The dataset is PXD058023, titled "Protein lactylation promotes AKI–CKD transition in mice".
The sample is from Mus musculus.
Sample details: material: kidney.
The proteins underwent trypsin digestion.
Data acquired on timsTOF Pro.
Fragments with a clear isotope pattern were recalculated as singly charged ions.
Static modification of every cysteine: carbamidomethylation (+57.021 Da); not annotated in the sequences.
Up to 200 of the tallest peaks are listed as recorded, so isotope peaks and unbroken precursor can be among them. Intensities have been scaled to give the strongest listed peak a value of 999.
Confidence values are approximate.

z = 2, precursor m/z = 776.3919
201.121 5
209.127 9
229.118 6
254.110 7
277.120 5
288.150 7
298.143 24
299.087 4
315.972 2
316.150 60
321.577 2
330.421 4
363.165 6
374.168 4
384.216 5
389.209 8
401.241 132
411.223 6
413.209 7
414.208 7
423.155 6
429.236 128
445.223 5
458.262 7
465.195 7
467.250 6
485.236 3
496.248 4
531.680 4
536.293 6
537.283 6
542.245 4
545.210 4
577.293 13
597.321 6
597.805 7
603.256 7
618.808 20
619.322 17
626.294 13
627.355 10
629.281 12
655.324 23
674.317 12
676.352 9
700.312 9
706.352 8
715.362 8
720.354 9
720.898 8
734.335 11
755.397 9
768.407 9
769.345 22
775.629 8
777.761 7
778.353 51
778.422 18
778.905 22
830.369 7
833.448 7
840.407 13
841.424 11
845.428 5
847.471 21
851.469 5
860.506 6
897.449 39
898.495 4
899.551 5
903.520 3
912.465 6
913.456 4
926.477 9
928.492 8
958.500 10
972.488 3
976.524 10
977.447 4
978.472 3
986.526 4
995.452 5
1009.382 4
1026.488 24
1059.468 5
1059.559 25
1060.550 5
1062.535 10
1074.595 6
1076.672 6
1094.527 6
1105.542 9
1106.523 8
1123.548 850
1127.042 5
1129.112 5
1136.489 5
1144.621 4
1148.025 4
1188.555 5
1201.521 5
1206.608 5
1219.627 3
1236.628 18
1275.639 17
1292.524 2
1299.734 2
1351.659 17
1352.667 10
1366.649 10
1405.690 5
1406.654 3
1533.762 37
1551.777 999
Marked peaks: precursor = 1551.78, y9 = 1123.55, a4 = 401.24, b4 = 429.24, b3 = 316.15, y7 = 897.45, b3-H2O = 298.14, y8 = 1026.49, b6 = 655.32, y10++ = 618.81, y10 = 1236.63, y11 = 1351.66, y5 = 626.29, y11 M+1 = 1352.67, y9-H2O = 1105.54, b8 = 926.48, y9-NH3 = 1106.52, y7-CH4SO = 833.45, a3 = 288.15, int(DI) = 229.12, b4-H2O = 411.22, b2 = 201.12, b12 = 1405.69
Suggested sequence: LSDIPEGK(+86.04)NM(+15.99)AFK
Probability: 0.90
Elemental formula: C68H110N16O23S
Precursor mass error: +2.7 ppm
Share of listed intensity explained: 76%
Backbone bonds with an ion: 7 of 12
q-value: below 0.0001
Taxon: Mus musculus
Stretches of unproven order: L1-S2, G7-K8, N9-F12